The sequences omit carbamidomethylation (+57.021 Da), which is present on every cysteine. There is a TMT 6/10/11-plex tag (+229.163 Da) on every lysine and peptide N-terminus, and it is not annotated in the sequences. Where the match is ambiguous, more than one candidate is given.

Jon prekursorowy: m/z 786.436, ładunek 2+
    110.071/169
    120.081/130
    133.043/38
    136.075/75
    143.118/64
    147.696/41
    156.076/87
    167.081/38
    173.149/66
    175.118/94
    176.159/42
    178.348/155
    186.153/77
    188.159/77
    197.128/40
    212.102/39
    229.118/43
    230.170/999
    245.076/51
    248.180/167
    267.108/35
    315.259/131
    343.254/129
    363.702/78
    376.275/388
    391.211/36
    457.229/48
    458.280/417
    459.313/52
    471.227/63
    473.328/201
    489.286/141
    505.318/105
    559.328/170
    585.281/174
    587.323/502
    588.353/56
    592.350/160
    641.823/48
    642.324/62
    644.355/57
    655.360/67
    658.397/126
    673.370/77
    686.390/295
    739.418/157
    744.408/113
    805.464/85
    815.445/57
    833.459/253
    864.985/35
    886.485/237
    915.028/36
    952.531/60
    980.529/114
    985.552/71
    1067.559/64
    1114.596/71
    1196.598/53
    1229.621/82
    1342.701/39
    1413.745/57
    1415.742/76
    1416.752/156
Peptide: LDEVFFSEK - 99%
Calculated monoisotopic mass: 1570.8649 Da
Bond coverage: 8 of 8
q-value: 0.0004
Neutral mass: 1570.857 Da
Order not shown by the fragments: none
Ion assignments: y1 (376.275), y2 (505.318), y3 (592.350), y4 (739.418), y5 (886.485), y6 (985.552), y7 (1114.596), y8 (1229.621), b1 (343.254), b2 (458.280), b3 (587.323), b4 (686.390), b5 (833.459), b6 (980.529), b7 (1067.559), b8 (1196.598), b5-H2O (815.445), a1 (315.259), a3 (559.328), a4 (658.397), a5 (805.464), a6 (952.531), internal EV (229.118), internal DE (245.076), Imm-F (120.081), whole tag (230.170)

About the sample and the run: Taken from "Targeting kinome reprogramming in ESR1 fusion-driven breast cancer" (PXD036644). The study's record names Homo sapiens and Mus musculus. Sample details: material: patient-derived xenograft tumor; clinical group: ER-positive breast cancer; fraction: 05. Protein cleavage by trypsin. Spectra were recorded on LTQ Orbitrap using HCD fragmentation.